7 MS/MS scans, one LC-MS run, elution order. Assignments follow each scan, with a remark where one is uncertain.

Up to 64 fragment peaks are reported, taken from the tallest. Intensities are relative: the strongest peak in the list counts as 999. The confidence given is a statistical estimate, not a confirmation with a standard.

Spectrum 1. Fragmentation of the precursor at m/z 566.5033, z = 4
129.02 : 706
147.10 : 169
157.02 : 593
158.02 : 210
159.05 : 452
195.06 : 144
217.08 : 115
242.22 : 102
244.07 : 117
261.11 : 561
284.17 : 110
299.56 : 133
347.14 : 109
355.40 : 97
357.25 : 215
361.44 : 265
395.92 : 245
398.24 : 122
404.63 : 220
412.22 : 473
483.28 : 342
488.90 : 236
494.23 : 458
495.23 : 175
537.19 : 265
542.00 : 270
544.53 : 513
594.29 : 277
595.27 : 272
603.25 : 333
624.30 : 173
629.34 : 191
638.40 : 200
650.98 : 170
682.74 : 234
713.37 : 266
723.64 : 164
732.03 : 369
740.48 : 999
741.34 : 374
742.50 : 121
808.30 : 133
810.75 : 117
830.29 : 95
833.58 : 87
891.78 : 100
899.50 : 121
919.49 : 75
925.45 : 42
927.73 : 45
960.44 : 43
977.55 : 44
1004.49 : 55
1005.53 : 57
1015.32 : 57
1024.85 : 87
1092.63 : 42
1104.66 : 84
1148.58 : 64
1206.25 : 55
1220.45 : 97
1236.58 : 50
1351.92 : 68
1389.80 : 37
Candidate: KMFDKGPDQTTDDADDAAGHK
Probability correct: 99%
Modified residues: none | Chemical formula: C93H143N27O37S | Monoisotopic mass: 2261.9859 Da | Matched intensity: 37% | Protein's organism: Mus musculus
Fragment matches:
  147.10 y1 +K
  284.17 y2 +H
  412.22 y4 +AG
  483.28 y5 +A
  299.56 y6²⁺ +D
  713.37 y7 +D
  357.25 y7²⁺
  899.50 y9 +DA
  919.49 b8
  1148.58 b10 +QT
  682.74 b12²⁺ +TD
  740.48 b13²⁺ +D
  833.58 b15²⁺ +AD
  594.29 b16³⁺ +D
  129.02 y1-H2O
  242.22 b2-H2O or y5²⁺
  494.23 b13³⁺ or a4

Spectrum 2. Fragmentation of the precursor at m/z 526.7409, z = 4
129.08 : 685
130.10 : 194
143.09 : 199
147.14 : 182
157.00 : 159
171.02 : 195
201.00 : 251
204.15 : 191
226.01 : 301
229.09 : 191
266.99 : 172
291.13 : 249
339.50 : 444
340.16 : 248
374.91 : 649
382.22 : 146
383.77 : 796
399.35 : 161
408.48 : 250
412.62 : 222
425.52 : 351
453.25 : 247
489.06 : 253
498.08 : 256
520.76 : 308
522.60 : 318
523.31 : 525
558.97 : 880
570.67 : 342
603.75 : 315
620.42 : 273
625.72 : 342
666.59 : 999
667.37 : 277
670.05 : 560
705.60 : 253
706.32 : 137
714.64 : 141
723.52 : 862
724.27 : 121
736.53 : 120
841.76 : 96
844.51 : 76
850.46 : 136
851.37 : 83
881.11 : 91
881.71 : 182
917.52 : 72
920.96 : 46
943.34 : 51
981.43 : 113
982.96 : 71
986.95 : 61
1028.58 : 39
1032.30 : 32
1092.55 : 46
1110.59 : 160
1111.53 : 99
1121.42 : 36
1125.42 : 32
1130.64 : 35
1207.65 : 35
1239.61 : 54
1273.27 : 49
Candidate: HEDANKAVEEMNGKEMSGK
Probability correct: 99%
Modified residues: none | Chemical formula: C84H138N26O33S2 | Monoisotopic mass: 2102.9361 Da | Matched intensity: 35% | Protein's organism: Mus musculus
Fragment matches:
  147.14 y1 +K
  204.15 y2 +G
  291.13 y3 +S
  340.16 y6²⁺ +KEM
  736.53 y7 +G
  850.46 y8 +N
  981.43 y9 +M
  1110.59 y10 +E
  1239.61 y11 +E
  620.42 y11²⁺
  670.05 y12²⁺ +V
  705.60 y13²⁺ +A
  266.99 b2 +HE
  382.22 b3 +D
  453.25 b4 +A
  383.77 b7²⁺ +NKA
  498.08 b9²⁺ +VE
  841.76 b15²⁺
  129.08 y1-H2O
  1092.55 y10-H2O
  522.60 precursor-H2O⁴⁺
  851.37 y8 iso1
  1111.53 y10 iso1

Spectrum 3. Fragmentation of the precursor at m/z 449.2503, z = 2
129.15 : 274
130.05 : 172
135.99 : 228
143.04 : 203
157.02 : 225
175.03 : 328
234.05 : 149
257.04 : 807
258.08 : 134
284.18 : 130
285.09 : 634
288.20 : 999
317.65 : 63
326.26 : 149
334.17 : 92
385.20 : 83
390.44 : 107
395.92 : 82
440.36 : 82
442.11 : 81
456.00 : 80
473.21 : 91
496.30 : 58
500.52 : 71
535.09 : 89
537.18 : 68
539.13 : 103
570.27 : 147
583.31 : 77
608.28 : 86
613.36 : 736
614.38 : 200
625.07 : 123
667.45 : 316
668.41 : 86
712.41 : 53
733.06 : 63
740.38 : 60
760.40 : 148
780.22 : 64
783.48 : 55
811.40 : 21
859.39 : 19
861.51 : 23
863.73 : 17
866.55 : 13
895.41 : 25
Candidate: HFPLDLR
Probability correct: 60%
Alternatives: none of these (40%)
Fragment matches:
  175.03 y1 +R
  288.20 y2 +L
  613.36 y5 +PLD
  760.40 y6 +F
  285.09 b2 +HF
  157.02 y1-H2O
  385.20 y3-H2O
  257.04 a2
  440.36 precursor-H2O²⁺
  614.38 y5 iso1

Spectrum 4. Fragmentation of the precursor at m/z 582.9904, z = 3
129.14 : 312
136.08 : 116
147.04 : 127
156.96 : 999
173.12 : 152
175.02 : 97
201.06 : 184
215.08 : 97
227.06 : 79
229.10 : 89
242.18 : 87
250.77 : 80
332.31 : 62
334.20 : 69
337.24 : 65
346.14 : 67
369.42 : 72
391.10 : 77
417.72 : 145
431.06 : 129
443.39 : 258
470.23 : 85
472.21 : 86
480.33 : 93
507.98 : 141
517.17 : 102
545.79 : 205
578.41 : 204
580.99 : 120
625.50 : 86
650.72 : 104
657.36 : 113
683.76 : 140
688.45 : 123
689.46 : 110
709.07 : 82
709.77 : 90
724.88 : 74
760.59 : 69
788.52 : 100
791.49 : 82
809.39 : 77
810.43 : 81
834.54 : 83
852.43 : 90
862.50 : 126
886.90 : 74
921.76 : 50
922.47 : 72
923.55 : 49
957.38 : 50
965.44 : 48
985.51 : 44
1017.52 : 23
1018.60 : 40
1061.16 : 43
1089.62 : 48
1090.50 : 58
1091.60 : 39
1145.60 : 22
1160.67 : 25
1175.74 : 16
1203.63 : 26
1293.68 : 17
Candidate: VKDRESFPMILVANK
Probability correct: 99%
Modified residues: none | Chemical formula: C78H131N21O22S | Monoisotopic mass: 1745.9498 Da | Matched intensity: 27% | Protein's organism: Mus musculus
Fragment matches:
  147.04 y1 +K
  332.31 y3 +AN
  431.06 y4 +V
  657.36 y6 +IL
  788.52 y7 +M
  443.39 y8²⁺ +P
  517.17 y9²⁺ +F
  760.59 y13²⁺
  862.50 b7
  480.33 b8²⁺ +P
  1090.50 b9 +M
  545.79 b9²⁺
  1203.63 b10 +I
  129.14 y1-H2O
  1091.60 b9 iso1

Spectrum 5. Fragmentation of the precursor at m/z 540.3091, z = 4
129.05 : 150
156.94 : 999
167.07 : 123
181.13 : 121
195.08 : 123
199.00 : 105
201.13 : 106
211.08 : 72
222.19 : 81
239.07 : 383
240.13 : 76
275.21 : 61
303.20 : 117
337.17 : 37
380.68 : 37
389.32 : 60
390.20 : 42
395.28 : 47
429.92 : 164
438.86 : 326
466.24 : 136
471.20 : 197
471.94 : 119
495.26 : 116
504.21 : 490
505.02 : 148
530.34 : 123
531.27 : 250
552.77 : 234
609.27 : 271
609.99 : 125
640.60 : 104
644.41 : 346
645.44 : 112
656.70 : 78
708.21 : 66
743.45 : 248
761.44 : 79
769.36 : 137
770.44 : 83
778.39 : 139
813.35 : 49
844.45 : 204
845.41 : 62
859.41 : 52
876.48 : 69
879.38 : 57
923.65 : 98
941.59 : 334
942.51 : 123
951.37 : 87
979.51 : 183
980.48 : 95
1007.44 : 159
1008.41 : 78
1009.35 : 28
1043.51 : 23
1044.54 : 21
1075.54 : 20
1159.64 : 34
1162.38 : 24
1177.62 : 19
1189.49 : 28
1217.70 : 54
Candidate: THPRPSISMPLPTVLLDRK
Probability correct: 99%
Modified residues: none | Chemical formula: C96H164N28O26S | Monoisotopic mass: 2157.2092 Da | Matched intensity: 53% | Protein's organism: Mus musculus
Fragment matches:
  303.20 y2 +RK
  531.27 y4 +LD
  644.41 y5 +L
  743.45 y6 +V
  844.45 y7 +T
  941.59 y8 +P
  471.20 y8²⁺
  239.07 b2 +TH
  395.28 b7²⁺
  876.48 b8 +S
  1007.44 b9 +M
  504.21 b9²⁺
  552.77 b10²⁺ +P
  1217.70 b11 +L
  609.27 b11²⁺
  708.21 b13²⁺ +PT
  129.05 y1-H2O
  859.41 b8-NH3
  211.08 a2
  761.44 a7
  438.86 b8²⁺ or b12³⁺
  495.26 b9-H2O²⁺ or y13³⁺
  645.44 y5 iso1
  845.41 y7 iso1
  942.51 y8 iso1
  1008.41 b9 iso1

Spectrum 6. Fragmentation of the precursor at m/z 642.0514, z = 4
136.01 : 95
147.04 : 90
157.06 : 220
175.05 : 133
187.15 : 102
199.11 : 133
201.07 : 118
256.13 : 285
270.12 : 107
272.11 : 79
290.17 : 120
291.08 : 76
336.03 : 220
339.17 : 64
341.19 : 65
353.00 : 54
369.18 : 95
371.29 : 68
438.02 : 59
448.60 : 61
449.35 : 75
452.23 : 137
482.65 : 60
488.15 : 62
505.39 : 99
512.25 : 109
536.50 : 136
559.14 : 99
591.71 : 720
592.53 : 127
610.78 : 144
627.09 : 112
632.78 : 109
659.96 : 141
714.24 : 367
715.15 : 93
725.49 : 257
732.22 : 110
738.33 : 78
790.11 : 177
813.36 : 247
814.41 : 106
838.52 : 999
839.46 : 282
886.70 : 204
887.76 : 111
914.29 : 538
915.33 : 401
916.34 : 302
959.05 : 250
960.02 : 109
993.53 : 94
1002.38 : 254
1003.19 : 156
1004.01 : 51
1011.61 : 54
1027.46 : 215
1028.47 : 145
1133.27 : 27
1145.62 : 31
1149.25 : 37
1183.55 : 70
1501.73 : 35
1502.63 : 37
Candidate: GMFLISSGPPEMYEVHAASRDDR
Probability correct: 99%
Modified residues: none | Chemical formula: C110H169N31O36S2 | Monoisotopic mass: 2564.1788 Da | Matched intensity: 42% | Protein's organism: Mus musculus
Fragment matches:
  175.05 y1 +R
  290.17 y2 +D
  659.96 y11²⁺
  725.49 y12²⁺ +M
  838.52 y14²⁺ +PE
  886.70 y15²⁺ +P
  591.71 y15³⁺
  610.78 y16³⁺ +G
  959.05 y17²⁺ +S
  1002.38 y18²⁺ +S
  336.03 b3 +GMF
  449.35 b4 +L
  157.06 y1-H2O
  272.11 y2-H2O
  993.53 y18-H2O²⁺
  559.14 b11²⁺ or y14³⁺
  790.11 y13²⁺ or y7
  136.01 imm(Y)

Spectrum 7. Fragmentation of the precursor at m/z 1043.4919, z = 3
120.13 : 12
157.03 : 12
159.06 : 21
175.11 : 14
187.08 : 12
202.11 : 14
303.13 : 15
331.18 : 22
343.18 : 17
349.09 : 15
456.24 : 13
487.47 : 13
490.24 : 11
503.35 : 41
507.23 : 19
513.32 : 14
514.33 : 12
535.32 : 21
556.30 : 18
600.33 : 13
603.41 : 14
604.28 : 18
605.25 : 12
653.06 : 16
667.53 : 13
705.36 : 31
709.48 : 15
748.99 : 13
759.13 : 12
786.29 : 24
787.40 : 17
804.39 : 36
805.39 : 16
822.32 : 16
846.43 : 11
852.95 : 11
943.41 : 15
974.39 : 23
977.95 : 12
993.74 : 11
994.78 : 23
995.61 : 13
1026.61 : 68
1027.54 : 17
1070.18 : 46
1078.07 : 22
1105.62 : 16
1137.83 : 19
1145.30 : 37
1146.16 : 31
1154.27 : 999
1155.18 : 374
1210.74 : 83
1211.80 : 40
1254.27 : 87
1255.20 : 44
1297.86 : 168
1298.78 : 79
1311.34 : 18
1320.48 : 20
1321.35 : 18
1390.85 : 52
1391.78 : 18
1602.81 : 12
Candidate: GGSFWSSIPASPASRPSSFTFPGDSDSLQR
Probability correct: 99%
Modified residues: none | Chemical formula: C138H202N38O46 | Monoisotopic mass: 3127.4635 Da | Matched intensity: 60% | Protein's organism: Mus musculus
Fragment matches:
  503.35 y4
  705.36 y6 +SD
  974.39 y9 +PGD
  1026.61 y19²⁺
  1070.18 y20²⁺ +S
  1154.27 y22²⁺ +PA
  1210.74 y23²⁺ +I
  1254.27 y24²⁺ +S
  1297.86 y25²⁺ +S
  1390.85 y26²⁺ +W
  535.32 b5
  1078.07 b21²⁺
  1145.30 y22-H2O²⁺
  331.18 b4-H2O
  804.39 b8-H2O
  159.06 imm(W)
  805.39 b8-H2O iso1

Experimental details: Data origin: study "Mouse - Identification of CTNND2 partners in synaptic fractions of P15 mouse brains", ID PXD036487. The sample was taken from Mus musculus. Experimental condition: strain: Swiss; material: brain synaptic membrane fraction; time: postnatal day 15. The proteins had been digested by trypsin. Instrument used: Orbitrap Fusion. Fragmentation used: HCD. Fragments were measured at unit resolution, so match them within 0.5 m/z.